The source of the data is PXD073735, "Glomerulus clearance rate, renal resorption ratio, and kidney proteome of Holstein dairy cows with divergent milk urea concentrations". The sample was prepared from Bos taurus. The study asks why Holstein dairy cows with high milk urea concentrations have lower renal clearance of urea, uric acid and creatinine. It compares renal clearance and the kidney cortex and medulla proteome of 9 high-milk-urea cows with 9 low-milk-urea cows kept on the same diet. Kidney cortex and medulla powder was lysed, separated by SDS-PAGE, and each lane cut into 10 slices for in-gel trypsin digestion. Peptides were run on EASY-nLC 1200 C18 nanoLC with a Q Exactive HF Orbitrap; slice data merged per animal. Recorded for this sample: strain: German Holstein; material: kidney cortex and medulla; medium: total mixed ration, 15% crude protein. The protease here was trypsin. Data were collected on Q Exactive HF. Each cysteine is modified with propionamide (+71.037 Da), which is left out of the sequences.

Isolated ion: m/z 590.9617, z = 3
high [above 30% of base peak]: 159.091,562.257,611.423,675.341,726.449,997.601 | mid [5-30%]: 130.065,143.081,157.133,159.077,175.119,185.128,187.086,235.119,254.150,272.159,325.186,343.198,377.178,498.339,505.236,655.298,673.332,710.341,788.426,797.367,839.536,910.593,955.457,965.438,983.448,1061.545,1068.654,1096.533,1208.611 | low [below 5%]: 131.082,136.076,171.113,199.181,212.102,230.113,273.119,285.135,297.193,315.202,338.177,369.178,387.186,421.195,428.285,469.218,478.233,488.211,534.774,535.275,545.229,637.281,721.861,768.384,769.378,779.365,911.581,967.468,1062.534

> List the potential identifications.
AAWPHFSWLLGQSDR, 99%

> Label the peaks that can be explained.
175.119 y1, 377.178 y3, 505.236 y4, 562.257 y5, 675.341 y6, 338.177 y6++, 788.426 y7, 1061.545 y9, 1208.611 y10, 673.332 y11++, 721.861 y12++, 143.081 b2, 710.341 b6, 797.367 b7, 983.448 b8, 1096.533 b9, 273.119 y2-NH3, 488.211 y4-NH3, 545.229 y5-NH3, 779.365 b7-H2O, 965.438 b8-H2O, 769.378 a7, 955.457 a8, 171.113 int. LG, 235.119 int. PH, 285.135 int. HF, 421.195 int. WPH, 469.218 int. PHFS, 655.298 int. PHFSW, 768.384 int. PHFSWL, 159.091 immonium W
Likely co-fragmented peptide: LASALDLPLLR (2+, m/z 591.37): 185.128 b2, 272.159 b3, 343.198 b4, 498.339 y4, 611.423 y5, 726.449 y6, 839.536 y7, 997.601 y9